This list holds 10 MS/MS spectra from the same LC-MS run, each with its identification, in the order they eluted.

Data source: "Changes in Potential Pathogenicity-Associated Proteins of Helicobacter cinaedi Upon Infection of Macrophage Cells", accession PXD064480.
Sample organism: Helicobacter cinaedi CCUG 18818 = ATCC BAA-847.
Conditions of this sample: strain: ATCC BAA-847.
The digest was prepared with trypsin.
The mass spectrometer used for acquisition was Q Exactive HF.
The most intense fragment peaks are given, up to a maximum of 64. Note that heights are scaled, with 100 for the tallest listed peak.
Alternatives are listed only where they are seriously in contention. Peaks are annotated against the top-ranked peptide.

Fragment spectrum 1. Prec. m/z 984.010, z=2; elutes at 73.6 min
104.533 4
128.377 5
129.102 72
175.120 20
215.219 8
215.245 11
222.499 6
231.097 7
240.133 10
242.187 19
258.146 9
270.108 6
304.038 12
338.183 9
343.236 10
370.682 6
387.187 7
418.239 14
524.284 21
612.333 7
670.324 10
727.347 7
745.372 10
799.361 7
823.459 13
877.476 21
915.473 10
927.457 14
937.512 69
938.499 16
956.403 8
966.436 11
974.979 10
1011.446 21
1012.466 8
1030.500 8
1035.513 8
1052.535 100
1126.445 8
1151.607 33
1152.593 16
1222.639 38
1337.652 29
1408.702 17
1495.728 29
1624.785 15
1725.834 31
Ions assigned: 175.120 [y(1)] | 231.097 [int. TE] | 242.187 [b(2)] | 338.183 [y(2)] | 343.236 [b(3)] | 524.284 [y(4)] | 612.333 [b(6)-H2O] | 745.372 [b(7)] | 823.459 [y(7)] | 915.473 [b(9)] | 927.457 [y(17)^2] | 937.512 [y(8)] | 1030.500 [b(10)] | 1035.513 [y(9)-NH3] | 1052.535 [y(9)] | 1151.607 [y(10)] | 1222.639 [y(11)] | 1337.652 [y(12)] | 1408.702 [y(13)] | 1495.728 [y(14)] | 1624.785 [y(15)] | 1725.834 [y(16)]
Best match: IKTESADAVN(deam)NSLVSVYR [strong]
PTMs: deamidation on N10 | Calculated mass: 1966.0007 Da | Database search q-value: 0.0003

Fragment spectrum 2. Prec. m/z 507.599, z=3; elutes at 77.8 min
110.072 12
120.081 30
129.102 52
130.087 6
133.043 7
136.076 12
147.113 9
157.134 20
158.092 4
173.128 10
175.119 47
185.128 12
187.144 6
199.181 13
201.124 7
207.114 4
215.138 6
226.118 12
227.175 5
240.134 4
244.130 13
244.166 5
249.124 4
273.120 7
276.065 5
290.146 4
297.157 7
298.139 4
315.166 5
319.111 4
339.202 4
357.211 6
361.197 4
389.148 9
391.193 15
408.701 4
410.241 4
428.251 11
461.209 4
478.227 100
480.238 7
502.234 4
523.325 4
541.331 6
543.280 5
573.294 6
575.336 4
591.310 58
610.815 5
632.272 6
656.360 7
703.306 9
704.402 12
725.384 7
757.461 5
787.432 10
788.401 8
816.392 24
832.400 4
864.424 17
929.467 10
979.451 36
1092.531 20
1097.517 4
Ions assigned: 133.043 [C(cam) immonium] | 157.134 [a(2)] | 158.092 [y(1)-NH3] | 173.128 [int. LS-CO] | 175.119 [y(1)] | 185.128 [b(2)] | 199.181 [int. LL-CO] | 201.124 [int. LS] | 227.175 [int. LL] | 244.130 [int. DK] | 273.120 [y(2)-NH3] | 276.065 [int. DC(cam)] | 290.146 [y(2)] | 315.166 [int. ADK] | 357.211 [int. DKI] | 389.148 [int. IDC(cam)] | 391.193 [y(3)] | 408.701 [b(7)^2] | 410.241 [b(4)-H2O] | 428.251 [b(4)] | 478.227 [y(4)] | 502.234 [int. IDC(cam)L] | 523.325 [b(5)-H2O] | 541.331 [b(5)] | 573.294 [y(5)-H2O] | 591.310 [y(5)] | 610.815 [y(10)^2] | 656.360 [b(6)] | 704.402 [y(6)] | 788.401 [a(7)] | 816.392 [b(7)] | 864.424 [y(7)] | 929.467 [b(8)] | 979.451 [y(8)] | 1092.531 [y(9)]
Best match: IADKIDC(cam)LLSTDR picked at isotope +1 [very strong]
PTMs: carbamidomethylation on C7 | Calculated mass: 1518.7712 Da | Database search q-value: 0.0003 | Protein match: UDP-N-acetyl-D-glucosamine 2-epimerase, UDP-hydrolysing (neuC, A0AAI8MLZ1)

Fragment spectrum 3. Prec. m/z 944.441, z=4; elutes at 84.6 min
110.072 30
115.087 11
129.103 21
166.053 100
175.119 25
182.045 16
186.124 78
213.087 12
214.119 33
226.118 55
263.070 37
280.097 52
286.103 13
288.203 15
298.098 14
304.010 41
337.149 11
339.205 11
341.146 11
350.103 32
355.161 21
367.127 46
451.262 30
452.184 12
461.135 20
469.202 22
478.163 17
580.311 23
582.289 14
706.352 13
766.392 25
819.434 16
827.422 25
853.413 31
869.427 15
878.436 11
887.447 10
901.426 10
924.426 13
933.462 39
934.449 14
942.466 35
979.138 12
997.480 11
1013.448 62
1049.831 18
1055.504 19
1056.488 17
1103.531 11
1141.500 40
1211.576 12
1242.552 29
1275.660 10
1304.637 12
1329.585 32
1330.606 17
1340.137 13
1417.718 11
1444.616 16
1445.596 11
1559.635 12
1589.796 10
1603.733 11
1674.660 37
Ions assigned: 110.072 [H immonium] | 166.053 [y(1)] | 213.087 [b(2)-H2O] | 263.070 [y(2)-NH3] | 280.097 [y(2)] | 337.149 [int. EPQ-H2O] | 339.205 [int. PQL] | 341.146 [int. PQD] | 350.103 [y(3)-NH3] | 355.161 [int. EPQ] | 367.127 [y(3)] | 469.202 [int. QPQD] | 478.163 [y(4)-H2O] | 582.289 [int. PQENI] | 706.352 [b(6)] | 819.434 [b(7)] | 869.427 [b(15)-H2O^2] | 878.436 [b(15)^2] | 933.462 [b(16)-H2O^2] | 942.466 [b(16)^2] | 1013.448 [y(9)-CH4SO] | 1055.504 [b(27)^3] | 1103.531 [b(19)-H2O^2] | 1211.576 [b(21)-NH3^2] | 1304.637 [b(11)] | 1340.137 [b(23)-NH3^2] | 1417.718 [b(12)]
Best match: ETPQLHLLQDEIHSNQPQDSQKEPQENIESNM(ox) picked at isotope +2 [strong]
PTMs: oxidation on M32 | Calculated mass: 3771.7282 Da | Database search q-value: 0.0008 | Protein match: Cell shape-determining protein MreC (mreC, A0AAI8QI66)

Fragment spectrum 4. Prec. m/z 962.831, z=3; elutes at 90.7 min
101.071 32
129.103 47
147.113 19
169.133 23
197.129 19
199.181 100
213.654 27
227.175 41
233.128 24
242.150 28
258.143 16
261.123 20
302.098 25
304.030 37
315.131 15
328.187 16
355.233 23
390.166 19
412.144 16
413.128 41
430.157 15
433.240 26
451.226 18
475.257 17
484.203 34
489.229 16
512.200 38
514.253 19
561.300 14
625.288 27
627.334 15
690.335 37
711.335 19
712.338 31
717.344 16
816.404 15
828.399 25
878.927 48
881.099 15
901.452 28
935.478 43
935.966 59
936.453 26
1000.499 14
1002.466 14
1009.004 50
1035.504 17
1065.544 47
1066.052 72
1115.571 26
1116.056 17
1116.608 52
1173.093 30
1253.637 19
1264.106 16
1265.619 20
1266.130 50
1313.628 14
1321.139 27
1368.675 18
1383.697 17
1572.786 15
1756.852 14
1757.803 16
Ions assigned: 101.071 [Q immonium] | 129.103 [y(1)-H2O] | 147.113 [y(1)] | 199.181 [a(2)] | 227.175 [b(2)] | 258.143 [y(2)-NH3] | 302.098 [int. GED] | 315.131 [int. QGE] | 328.187 [int. DVL] | 355.233 [b(3)] | 430.157 [int. QGED] | 433.240 [y(4)] | 475.257 [int. DVLF] | 561.300 [y(5)] | 627.334 [y(11)^2] | 690.335 [y(6)] | 828.399 [y(15)^2] | 878.927 [y(16)^2] | 935.478 [y(17)^2] | 1000.499 [y(18)-NH3^2] | 1009.004 [y(18)^2] | 1065.544 [y(19)^2] | 1066.052 [y(19)^2 iso1] | 1116.608 [y(10)] | 1265.619 [y(23)^2] | 1266.130 [y(23)^2 iso1] | 1321.139 [y(24)-NH3^2] | 1756.852 [y(16)]
Best match: ILQGEDVLFLTGTDEHGQKIEQSAQK picked at isotope +2 [very strong]
PTMs: none | Calculated mass: 2883.4614 Da | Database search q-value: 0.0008 | Protein match: Methionine--tRNA ligase (metG, A0ABN0BCT8)

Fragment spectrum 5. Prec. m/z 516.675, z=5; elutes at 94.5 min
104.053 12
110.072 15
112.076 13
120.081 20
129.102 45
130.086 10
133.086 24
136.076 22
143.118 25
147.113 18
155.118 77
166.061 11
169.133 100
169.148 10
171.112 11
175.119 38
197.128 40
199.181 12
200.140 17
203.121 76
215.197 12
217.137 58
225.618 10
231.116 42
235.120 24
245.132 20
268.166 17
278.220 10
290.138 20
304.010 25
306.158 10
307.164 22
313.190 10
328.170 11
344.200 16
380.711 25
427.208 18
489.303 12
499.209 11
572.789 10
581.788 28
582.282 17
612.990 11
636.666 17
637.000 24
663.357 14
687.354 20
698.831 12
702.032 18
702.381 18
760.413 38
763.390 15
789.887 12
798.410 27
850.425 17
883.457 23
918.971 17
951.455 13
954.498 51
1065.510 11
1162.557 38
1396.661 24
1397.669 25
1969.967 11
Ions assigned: 104.053 [M immonium] | 110.072 [H immonium] | 120.081 [F immonium] | 136.076 [Y immonium] | 143.118 [int. VA-CO] | 169.133 [int. PV-CO] | 171.112 [int. VA] | 175.119 [y(1)] | 197.128 [int. PV] | 200.140 [int. AK] | 203.121 [a(2)] | 217.137 [int. ML-CO] | 231.116 [b(2)] | 235.120 [int. PH] | 245.132 [int. ML] | 268.166 [int. PVA] | 328.170 [int. MPV] | 344.200 [b(3)] | 427.208 [y(3)] | 572.789 [y(9)-H2O^2] | 581.788 [y(9)^2] | 612.990 [y(16)^3] | 636.666 [y(17)^3] | 637.000 [y(17)^3 iso1] | 687.354 [y(5)] | 698.831 [y(11)^2] | 702.032 [y(19)^3] | 789.887 [y(13)-NH3^2] | 798.410 [y(13)^2] | 850.425 [y(6)] | 883.457 [y(15)^2] | 918.971 [y(16)^2] | 951.455 [y(7)] | 954.498 [y(17)^2] | 1065.510 [y(8)] | 1162.557 [y(9)] | 1396.661 [y(11)] | 1397.669 [y(11) iso1]
Best match: VMLMPVAAGIAKPHPNTYFLHDR picked at isotope +1 [very strong]
PTMs: none | Calculated mass: 2577.3348 Da | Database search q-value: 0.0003

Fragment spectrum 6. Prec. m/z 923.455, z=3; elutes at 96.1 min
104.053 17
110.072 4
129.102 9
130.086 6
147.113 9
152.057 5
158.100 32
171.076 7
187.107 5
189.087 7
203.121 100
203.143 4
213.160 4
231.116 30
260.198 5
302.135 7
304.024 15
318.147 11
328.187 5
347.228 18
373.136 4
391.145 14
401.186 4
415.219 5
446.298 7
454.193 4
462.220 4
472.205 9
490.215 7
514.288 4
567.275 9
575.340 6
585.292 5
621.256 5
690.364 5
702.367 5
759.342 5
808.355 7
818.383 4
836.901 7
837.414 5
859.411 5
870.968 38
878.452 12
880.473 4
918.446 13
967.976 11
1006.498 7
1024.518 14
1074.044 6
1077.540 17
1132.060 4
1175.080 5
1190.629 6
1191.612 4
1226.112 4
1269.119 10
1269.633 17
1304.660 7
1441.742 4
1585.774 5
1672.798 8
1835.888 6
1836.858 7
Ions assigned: 104.053 [M immonium] | 110.072 [H immonium] | 129.102 [y(1)-H2O] | 130.086 [y(1)-NH3] | 147.113 [y(1)] | 171.076 [int. ST-H2O] | 187.107 [int. VS] | 189.087 [int. ST] | 203.121 [a(2)] | 213.160 [int. VL] | 231.116 [b(2)] | 260.198 [y(2)] | 302.135 [int. SDV] | 318.147 [b(3)] | 328.187 [int. DVL] | 347.228 [y(3)] | 391.145 [int. STSD] | 401.186 [b(4)-H2O] | 415.219 [int. SDVL] | 446.298 [y(4)] | 575.340 [y(5)] | 621.256 [b(6)] | 690.364 [y(6)] | 836.901 [y(16)^2] | 878.452 [y(8)] | 918.446 [y(17)^2] | 967.976 [y(18)^2] | 1006.498 [y(9)] | 1024.518 [y(19)^2] | 1074.044 [y(20)^2] | 1077.540 [y(10)] | 1175.080 [y(22)^2] | 1190.629 [y(11)] | 1269.119 [y(24)^2] | 1304.660 [y(12)] | 1441.742 [y(13)] | 1585.774 [y(15)] | 1672.798 [y(16)] | 1835.888 [y(17)]
Best match: MVSTSDVLVYSGSHNIAQSTDEVSIK picked at isotope +1 [very strong]
PTMs: none | Calculated mass: 2766.3382 Da | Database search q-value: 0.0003 | Protein match: Phenylalanine--tRNA ligase beta subunit (pheT, A0AAI8MMG0)

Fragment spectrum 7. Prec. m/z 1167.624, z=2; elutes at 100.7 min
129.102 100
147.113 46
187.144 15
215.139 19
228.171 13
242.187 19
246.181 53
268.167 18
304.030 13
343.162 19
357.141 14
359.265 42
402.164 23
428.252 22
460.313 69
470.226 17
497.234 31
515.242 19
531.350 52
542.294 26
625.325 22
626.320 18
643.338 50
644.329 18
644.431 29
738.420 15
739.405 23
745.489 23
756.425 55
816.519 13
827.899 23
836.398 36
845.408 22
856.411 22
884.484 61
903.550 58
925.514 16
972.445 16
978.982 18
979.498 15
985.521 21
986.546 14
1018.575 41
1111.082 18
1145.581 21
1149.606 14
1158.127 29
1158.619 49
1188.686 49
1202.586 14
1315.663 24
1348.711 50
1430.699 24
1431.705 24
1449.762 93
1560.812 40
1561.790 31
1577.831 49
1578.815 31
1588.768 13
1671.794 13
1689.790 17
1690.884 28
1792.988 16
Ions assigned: 129.102 [y(1)-H2O] | 147.113 [y(1)] | 187.144 [int. TL-CO] | 215.139 [int. TL] | 228.171 [y(2)-H2O] | 242.187 [b(2)] | 246.181 [y(2)] | 359.265 [y(3)] | 402.164 [int. GENT] | 428.252 [b(4)] | 460.313 [y(4)] | 531.350 [y(5)] | 542.294 [b(5)] | 625.325 [b(6)-H2O] | 626.320 [b(6)-NH3] | 643.338 [b(6)] | 644.431 [y(6)] | 738.420 [b(7)-H2O] | 739.405 [b(7)-NH3] | 745.489 [y(7)] | 756.425 [b(7)] | 816.519 [y(8)] | 836.398 [b(16)-H2O^2] | 845.408 [b(16)^2] | 884.484 [b(8)] | 903.550 [y(9)] | 978.982 [b(19)-H2O^2] | 985.521 [b(9)] | 1018.575 [y(10)] | 1158.127 [prec-H2O^2] | 1158.619 [prec-NH3^2] | 1188.686 [y(12)] | 1202.586 [b(11)] | 1315.663 [b(12)] | 1348.711 [y(13)] | 1430.699 [b(13)] | 1431.705 [b(13) iso1] | 1449.762 [y(14)] | 1560.812 [y(15)-NH3] | 1577.831 [y(15)] | 1588.768 [b(15)] | 1671.794 [b(16)-H2O] | 1689.790 [b(16)] | 1690.884 [y(16)]
Best match: LKGENTLQTC(cam)GIDSATLATLVK picked at isotope +1 [very strong]
PTMs: carbamidomethylation on C10 | Calculated mass: 2332.2308 Da | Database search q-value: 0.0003 | Protein match: Aspartyl/glutamyl-tRNA(Asn/Gln) amidotransferase subunit B (HCBAA847_1920, A0AAI8MP35)

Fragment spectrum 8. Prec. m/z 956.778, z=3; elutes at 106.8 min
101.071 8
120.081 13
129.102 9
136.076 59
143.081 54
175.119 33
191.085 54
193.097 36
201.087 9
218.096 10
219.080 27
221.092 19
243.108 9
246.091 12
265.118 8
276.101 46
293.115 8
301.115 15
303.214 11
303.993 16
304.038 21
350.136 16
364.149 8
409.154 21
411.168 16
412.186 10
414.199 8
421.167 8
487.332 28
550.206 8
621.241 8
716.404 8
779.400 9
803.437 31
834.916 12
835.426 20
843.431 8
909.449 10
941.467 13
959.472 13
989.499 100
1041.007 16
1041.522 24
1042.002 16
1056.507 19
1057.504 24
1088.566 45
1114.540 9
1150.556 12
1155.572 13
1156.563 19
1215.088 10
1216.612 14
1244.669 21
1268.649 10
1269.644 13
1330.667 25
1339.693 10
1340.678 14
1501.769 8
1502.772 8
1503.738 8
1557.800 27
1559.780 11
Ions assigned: 101.071 [Q immonium] | 120.081 [F immonium] | 136.076 [Y immonium] | 175.119 [y(1)] | 191.085 [a(2)] | 193.097 [int. GY-CO] | 201.087 [int. EA] | 219.080 [b(2)] | 221.092 [int. GY] | 243.108 [int. NQ] | 265.118 [int. YT] | 276.101 [b(3)] | 293.115 [int. YE] | 301.115 [int. NDA] | 303.214 [y(2)] | 350.136 [int. GYE] | 364.149 [int. YEA] | 412.186 [int. FYT] | 414.199 [int. QVGE] | 487.332 [y(4)] | 716.404 [y(6)] | 779.400 [y(15)^2] | 803.437 [y(7)] | 834.916 [y(16)-NH3^2] | 843.431 [y(16)^2] | 959.472 [y(18)^2] | 989.499 [y(9)] | 1041.007 [y(19)^2] | 1088.566 [y(10)] | 1114.540 [y(20)^2] | 1330.667 [y(12)] | 1557.800 [y(15)]
Best match: SMGYEAFYTMQGGLNQVGESNDALKR picked at isotope +2 [very strong]
PTMs: none | Calculated mass: 2865.3062 Da | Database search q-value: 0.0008 | Protein match: Polysaccharide deacetylase (HCBAA847_0894, A0AAI8MIJ1)

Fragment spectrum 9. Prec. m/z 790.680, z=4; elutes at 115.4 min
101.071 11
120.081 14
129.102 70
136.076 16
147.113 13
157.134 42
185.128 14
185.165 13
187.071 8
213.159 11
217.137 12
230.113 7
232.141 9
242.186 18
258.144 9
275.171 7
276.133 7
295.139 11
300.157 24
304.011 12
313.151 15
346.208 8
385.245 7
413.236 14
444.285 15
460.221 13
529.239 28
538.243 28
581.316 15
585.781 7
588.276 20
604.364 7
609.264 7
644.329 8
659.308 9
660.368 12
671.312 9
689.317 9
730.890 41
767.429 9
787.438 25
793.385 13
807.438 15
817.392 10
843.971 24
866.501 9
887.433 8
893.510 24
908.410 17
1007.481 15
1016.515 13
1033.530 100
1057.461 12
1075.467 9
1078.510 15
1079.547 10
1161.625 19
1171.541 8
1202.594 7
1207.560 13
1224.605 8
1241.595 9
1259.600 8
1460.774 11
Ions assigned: 101.071 [Q immonium] | 120.081 [F immonium] | 129.102 [y(1)-H2O] | 147.113 [y(1)] | 157.134 [a(2)] | 185.128 [b(2)] | 185.165 [int. IV-CO] | 187.071 [int. GE] | 213.159 [int. IV] | 230.113 [int. QT] | 242.186 [int. IK] | 258.144 [y(2)-NH3] | 275.171 [y(2)] | 276.133 [int. QF] | 295.139 [int. PSQ-H2O] | 300.157 [int. LGE] | 313.151 [int. PSQ] | 346.208 [y(3)] | 413.236 [int. LLGE] | 460.221 [int. PSQF] | 581.316 [y(11)^2] | 588.276 [int. PSQFQ] | 660.368 [y(7)] | 730.890 [y(14)^2] | 787.438 [y(15)^2] | 807.438 [y(8)] | 843.971 [y(16)^2] | 893.510 [y(17)^2] | 1033.530 [y(10)] | 1161.625 [y(11)] | 1241.595 [b(12)-H2O] | 1259.600 [b(12)] | 1460.774 [y(14)]
Best match: AIPSQFQTQGNSIVLLGEIKPEFGGSLAQK picked at isotope +2 [strong]
PTMs: none | Calculated mass: 3156.6819 Da | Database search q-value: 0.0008 | Protein match: Phosphoribosylformylglycinamidine synthase subunit PurL (purL, A0ABN0BDH4)

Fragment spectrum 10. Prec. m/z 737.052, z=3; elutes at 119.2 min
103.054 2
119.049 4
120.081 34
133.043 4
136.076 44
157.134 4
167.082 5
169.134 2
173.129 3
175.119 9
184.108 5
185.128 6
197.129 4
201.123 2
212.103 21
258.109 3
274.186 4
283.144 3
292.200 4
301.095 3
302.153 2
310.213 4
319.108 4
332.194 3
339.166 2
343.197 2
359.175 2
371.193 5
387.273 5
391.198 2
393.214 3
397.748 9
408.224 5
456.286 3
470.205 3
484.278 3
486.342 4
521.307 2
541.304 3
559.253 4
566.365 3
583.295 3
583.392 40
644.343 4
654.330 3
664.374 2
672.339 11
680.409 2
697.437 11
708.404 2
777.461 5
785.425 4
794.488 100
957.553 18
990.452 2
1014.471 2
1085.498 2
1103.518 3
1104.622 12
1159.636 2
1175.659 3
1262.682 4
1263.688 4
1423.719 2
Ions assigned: 120.081 [F immonium] | 133.043 [C(cam) immonium] | 136.076 [Y immonium] | 157.134 [a(2)] | 169.134 [int. PV-CO] | 175.119 [y(1)] | 184.108 [int. PN-CO] | 185.128 [b(2)] | 197.129 [int. PV] | 212.103 [int. PN] | 258.109 [int. AEG] | 274.186 [y(2)] | 292.200 [y(5)^2] | 301.095 [int. C(cam)SA-H2O] | 302.153 [int. IGM] | 310.213 [int. PVI] | 319.108 [int. C(cam)SA] | 343.197 [a(4)] | 359.175 [int. GIGM] | 371.193 [b(4)] | 387.273 [y(3)] | 397.748 [y(7)^2] | 408.224 [int. PNPV] | 484.278 [b(5)] | 486.342 [y(4)] | 521.307 [int. PNPVI] | 541.304 [b(6)] | 566.365 [y(5)-NH3] | 583.392 [y(5)] | 644.343 [a(7)] | 654.330 [b(7)-H2O] | 672.339 [b(7)] | 680.409 [y(6)-NH3] | 697.437 [y(6)] | 777.461 [y(7)-NH3] | 785.425 [b(8)] | 794.488 [y(7)] | 957.553 [y(8)] | 1014.471 [b(10)-H2O] | 1103.518 [b(11)] | 1104.622 [y(9)] | 1175.659 [y(10)] | 1262.682 [y(11)] | 1263.688 [y(11) iso1]
Best match: IAEGIGMIC(cam)SAFYPNPVIVR picked at isotope +2 [very strong]
PTMs: carbamidomethylation on C9 | Calculated mass: 2206.1279 Da | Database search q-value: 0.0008 | Protein match: Phosphoenolpyruvate synthase (ppsA, A0AAI8QG50)